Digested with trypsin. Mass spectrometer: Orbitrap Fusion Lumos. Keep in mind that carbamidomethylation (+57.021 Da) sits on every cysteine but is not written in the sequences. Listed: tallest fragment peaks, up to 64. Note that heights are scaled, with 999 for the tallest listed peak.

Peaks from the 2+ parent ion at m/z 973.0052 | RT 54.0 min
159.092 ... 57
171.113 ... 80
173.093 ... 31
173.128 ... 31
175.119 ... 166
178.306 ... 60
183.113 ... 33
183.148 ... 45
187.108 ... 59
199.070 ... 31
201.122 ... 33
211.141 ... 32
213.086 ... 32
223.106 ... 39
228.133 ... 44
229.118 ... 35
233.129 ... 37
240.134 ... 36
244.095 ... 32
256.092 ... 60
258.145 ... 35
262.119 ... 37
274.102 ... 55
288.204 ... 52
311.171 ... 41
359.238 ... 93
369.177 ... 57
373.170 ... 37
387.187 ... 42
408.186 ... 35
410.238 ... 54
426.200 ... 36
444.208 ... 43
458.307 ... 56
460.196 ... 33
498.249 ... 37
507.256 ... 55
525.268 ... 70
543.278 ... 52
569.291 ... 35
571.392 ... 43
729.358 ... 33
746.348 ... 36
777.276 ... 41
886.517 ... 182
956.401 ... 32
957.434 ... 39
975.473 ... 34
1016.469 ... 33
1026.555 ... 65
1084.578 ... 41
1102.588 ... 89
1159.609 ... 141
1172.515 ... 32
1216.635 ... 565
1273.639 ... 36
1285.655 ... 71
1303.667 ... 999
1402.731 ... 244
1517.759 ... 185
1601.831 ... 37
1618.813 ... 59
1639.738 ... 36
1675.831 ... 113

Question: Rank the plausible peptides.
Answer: VGLGTDVSGGESPSMLVAIR (near certain, 99%)

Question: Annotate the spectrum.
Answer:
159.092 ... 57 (none)
171.113 ... 80 (int. GL)
173.093 ... 31 (none)
173.128 ... 31 (none)
175.119 ... 166 (y1)
178.306 ... 60 (none)
183.113 ... 33 (none)
183.148 ... 45 (none)
187.108 ... 59 (int. VS)
199.070 ... 31 (none)
201.122 ... 33 (none)
211.141 ... 32 (none)
213.086 ... 32 (none)
223.106 ... 39 (none)
228.133 ... 44 (int. GLG)
229.118 ... 35 (none)
233.129 ... 37 (none)
240.134 ... 36 (none)
244.095 ... 32 (int. GGE)
256.092 ... 60 (int. GTD-H2O)
258.145 ... 35 (none)
262.119 ... 37 (none)
274.102 ... 55 (int. GTD)
288.204 ... 52 (y2)
311.171 ... 41 (none)
359.238 ... 93 (y3)
369.177 ... 57 (none)
373.170 ... 37 (int. GTDV)
387.187 ... 42 (int. LGTD)
408.186 ... 35 (none)
410.238 ... 54 (b5-H2O)
426.200 ... 36 (none)
444.208 ... 43 (none)
458.307 ... 56 (y4)
460.196 ... 33 (none)
498.249 ... 37 (none)
507.256 ... 55 (none)
525.268 ... 70 (b6-H2O)
543.278 ... 52 (b6)
569.291 ... 35 (none)
571.392 ... 43 (y5)
729.358 ... 33 (none)
746.348 ... 36 (none)
777.276 ... 41 (none)
886.517 ... 182 (y8)
956.401 ... 32 (none)
957.434 ... 39 (none)
975.473 ... 34 (none)
1016.469 ... 33 (none)
1026.555 ... 65 (none)
1084.578 ... 41 (y10-H2O)
1102.588 ... 89 (y10)
1159.609 ... 141 (y11)
1172.515 ... 32 (none)
1216.635 ... 565 (y12)
1273.639 ... 36 (none)
1285.655 ... 71 (y13-H2O)
1303.667 ... 999 (y13)
1402.731 ... 244 (y14)
1517.759 ... 185 (y15)
1601.831 ... 37 (none)
1618.813 ... 59 (y16)
1639.738 ... 36 (none)
1675.831 ... 113 (y17)

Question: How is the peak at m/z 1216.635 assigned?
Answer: Ion: y12. m/z: 1216.635. Corresponds to the last 12 residues (GGESPSMLVAIR), charge 1+.

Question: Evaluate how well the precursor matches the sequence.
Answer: Since the calculated m/z is 973.0066, the error works out to -1.4 ppm.